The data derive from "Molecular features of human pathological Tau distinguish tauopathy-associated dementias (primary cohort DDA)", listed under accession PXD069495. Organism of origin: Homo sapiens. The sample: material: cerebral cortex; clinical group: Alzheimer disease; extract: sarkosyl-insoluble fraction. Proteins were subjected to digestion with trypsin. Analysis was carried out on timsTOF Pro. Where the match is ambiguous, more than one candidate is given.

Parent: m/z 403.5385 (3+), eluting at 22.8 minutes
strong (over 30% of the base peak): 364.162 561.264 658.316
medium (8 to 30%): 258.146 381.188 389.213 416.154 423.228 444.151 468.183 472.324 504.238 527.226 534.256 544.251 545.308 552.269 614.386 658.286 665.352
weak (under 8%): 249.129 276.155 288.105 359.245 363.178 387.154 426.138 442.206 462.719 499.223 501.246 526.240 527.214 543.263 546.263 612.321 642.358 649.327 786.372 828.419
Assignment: KDHYLEFEK
P(correct): 99%
Modifications: none; Molecular formula: C56H81N13O17; Calculated monoisotopic mass: 1207.5873 Da; Mass error: +5.2 ppm; Intensity explained: 37%; Backbone bonds with an ion: 5 of 8; Source protein: PH and SEC7 domain-containing protein 3 (PSD3, Q9NYI0); Location: 970-978; Taxon: Homo sapiens; Measured neutral mass: 1207.594 Da; Termini: one end was not made by the enzyme; Residues the ladder does not order: K1-H3, E8-K9
Annotated peaks:
- 258.146: y(2)-H2O+
- 276.155: y(2)+
- 363.178: b(3)-H2O+
- 364.162: b(3)-NH3+
- 381.188: b(3)+
- 416.154: DHY internal
- 423.228: y(3)+
- 526.240: b(4)-H2O+
- 527.226: b(4)-NH3+
- 534.256: y(4)-H2O+
- 544.251: b(4)+
- 552.269: y(4)+
- 665.352: y(5)+
- 786.372: b(6)+
- 828.419: y(6)+